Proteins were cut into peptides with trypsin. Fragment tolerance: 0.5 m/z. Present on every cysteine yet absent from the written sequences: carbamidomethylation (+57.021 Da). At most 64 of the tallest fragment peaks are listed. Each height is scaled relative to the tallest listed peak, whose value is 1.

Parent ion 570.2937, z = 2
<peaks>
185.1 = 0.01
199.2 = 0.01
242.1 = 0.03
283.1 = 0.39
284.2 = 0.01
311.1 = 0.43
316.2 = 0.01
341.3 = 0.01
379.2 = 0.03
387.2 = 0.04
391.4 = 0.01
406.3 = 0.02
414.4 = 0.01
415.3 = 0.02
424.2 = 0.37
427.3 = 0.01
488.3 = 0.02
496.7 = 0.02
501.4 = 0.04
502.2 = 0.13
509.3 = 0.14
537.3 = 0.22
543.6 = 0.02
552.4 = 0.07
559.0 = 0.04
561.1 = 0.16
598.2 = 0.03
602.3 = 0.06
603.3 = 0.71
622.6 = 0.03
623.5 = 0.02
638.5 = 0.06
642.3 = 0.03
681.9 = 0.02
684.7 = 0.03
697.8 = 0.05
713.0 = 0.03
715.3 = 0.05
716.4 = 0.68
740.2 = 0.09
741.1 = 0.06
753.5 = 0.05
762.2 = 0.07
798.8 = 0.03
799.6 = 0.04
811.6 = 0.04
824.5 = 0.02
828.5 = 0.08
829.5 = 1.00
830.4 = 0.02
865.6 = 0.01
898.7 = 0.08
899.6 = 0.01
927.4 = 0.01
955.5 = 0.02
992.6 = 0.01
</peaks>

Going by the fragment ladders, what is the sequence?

The precursor ion at m/z 570.2937 carries charge 2+, so its neutral mass is 1138.573 Da.

The y-ion series, read from the C-terminus, with a start of 19.018 (water plus a proton):
y2 316.2: +297.2 = a gap that could be C(+57.02) + H
y3 387.2: +71.0 = A
y4 502.2: +115.0 = D
y5 603.3: +101.1 = T
y6 716.4: +113.1 = L/I
y7 829.5: +113.1 = L/I
Spacing between the final y ion and MH+: 310.1 = a gap that could be F + Y, or M(+15.99) + Y

Series: b; read from: N-terminus; start: a proton (1.007):
b2 311.1: +310.1 = a gap that could be F + Y, or M(+15.99) + Y
b3 424.2: +113.1 = L/I
b4 537.3: +113.1 = L/I
b5 638.5: +101.2 = T
b6 753.5: +115.0 = D
b7 824.5: +71.0 = A
b8 955.5: +131.0 = M
Remainder from the last b ion to MH+ minus water: 166.1 = a stretch of undetermined residues

Together the steps give [310.1]LLTDAM[166.1], with each open stretch written as its mass. Each L may be isoleucine.

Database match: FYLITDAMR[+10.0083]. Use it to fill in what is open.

- FY: calculated 310.132, observed 310.1
- R[+10.0083]: calculated 166.109, observed 166.1
Its calculated mass is 1138.572 Da, and the precursor gives 1138.573.

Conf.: 99%
Peak identities: 829.5 -> y7; 603.3 -> y5; 716.4 -> y6; 311.1 -> b2; 283.1 -> a2; 424.2 -> b3; 537.3 -> b4; 561.1 -> precursor-H2O(2+); 509.3 -> a4; 502.2 -> y4; 638.5 -> b5; 753.5 -> b6; 387.2 -> y3; 406.3 -> b3-H2O; 955.5 -> b8; 415.3 -> y7(2+); 824.5 -> b7; 830.4 -> y7 isotope; 316.2 -> y2